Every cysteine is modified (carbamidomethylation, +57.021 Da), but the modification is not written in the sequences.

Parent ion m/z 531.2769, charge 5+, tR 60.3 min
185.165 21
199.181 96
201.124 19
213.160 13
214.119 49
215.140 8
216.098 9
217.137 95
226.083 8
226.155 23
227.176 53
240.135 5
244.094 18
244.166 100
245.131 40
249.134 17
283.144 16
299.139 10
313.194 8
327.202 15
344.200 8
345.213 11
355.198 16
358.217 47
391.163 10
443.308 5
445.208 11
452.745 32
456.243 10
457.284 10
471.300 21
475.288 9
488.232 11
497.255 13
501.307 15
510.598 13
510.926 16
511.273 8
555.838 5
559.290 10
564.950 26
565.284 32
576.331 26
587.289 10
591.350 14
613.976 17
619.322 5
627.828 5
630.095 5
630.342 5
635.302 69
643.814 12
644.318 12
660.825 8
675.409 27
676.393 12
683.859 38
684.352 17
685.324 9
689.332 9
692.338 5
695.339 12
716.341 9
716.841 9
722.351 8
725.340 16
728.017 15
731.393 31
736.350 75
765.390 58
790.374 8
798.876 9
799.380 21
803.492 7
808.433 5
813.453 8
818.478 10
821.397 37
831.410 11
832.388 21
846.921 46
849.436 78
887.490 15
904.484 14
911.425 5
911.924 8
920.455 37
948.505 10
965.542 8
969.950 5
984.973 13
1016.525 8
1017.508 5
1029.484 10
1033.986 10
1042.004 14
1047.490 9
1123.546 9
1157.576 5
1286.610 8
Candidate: LIMLVNEFYYGRHEGVTEKEPK (high)
Error: +2.4 ppm
Bond coverage: 15 of 21
Protein: Zinc finger protein 280C (ZNF280C, Q8ND82)
Species: Homo sapiens
Observed mass: 2651.348 Da
Order not shown by the fragments: G11-H13, G15-V16, K19-E20, P21-K22
Labelled peaks: y2 +PK 244.17 | y4 +KE 501.31 | y5 +E 630.34 | y6 +T 731.39 | y8 +GV 887.49 | y9 +E 1016.53 | y12²⁺ +GRH 683.86 | y12³⁺ 456.24 | y13²⁺ +Y 765.39 | y13³⁺ 510.60 | y14²⁺ +Y 846.92 | y14³⁺ 564.95 | y15²⁺ +F 920.46 | y15³⁺ 613.98 | y16²⁺ +E 984.97 | y17²⁺ +N 1042.00 | y18³⁺ +V 728.02 | b2 +LI 227.18 | b3 +M 358.22 | b4 +L 471.30 | b7 +VNE 813.45 | y2-H2O 226.16 | y3-H2O 355.20 | a2 199.18 | a4 443.31 | internal LVN 327.20 | internal MLV 344.20 | internal NEF 391.16 | internal IMLV 457.28 | internal TEKE 488.23 | y14³⁺ isotope 565.28

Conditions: The sample was obtained from Homo sapiens. Experimental condition: strain: U2OS; treatment: hydroxyurea; time: 24 h; extract: His10-SUMO-2 conjugate purification (denaturing). Proteolytic enzyme: trypsin. The experiment used HCD for fragmentation.